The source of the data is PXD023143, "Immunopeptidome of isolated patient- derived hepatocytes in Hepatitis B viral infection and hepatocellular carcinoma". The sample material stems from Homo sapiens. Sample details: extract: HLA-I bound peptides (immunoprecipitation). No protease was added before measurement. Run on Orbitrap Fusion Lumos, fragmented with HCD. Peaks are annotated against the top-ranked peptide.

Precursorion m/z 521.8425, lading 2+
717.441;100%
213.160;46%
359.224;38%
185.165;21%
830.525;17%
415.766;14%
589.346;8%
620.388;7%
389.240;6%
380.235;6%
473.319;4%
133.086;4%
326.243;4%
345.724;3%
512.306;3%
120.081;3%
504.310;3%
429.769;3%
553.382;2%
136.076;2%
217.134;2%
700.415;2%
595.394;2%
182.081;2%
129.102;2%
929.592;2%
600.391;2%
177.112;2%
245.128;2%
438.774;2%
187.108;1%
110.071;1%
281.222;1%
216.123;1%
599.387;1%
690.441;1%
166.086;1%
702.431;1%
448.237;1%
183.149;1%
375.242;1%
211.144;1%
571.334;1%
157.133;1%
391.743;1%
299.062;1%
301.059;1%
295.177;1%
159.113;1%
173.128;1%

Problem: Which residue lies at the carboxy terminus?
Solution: K, that is, lysine.

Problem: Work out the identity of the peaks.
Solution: [(473.319, "y4"), (620.388, "y5 +F"), (717.441, "y6 +P"), (359.224, "y6++"), (830.525, "y7 +I"), (415.766, "y7++"), (929.592, "y8 +V"), (213.160, "b2 +LV"), (326.243, "b3 +I"), (129.102, "y1-H2O"), (700.415, "y6-NH3"), (185.165, "a2"), (183.149, "internal IP-CO"), (211.144, "internal IP"), (217.134, "internal PF-CO"), (245.128, "internal PF"), (571.334, "internal PFAVR"), (120.081, "imm. F")]

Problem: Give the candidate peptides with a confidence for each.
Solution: LVIPFAVRK
Probability: 99%
Not ruled out: none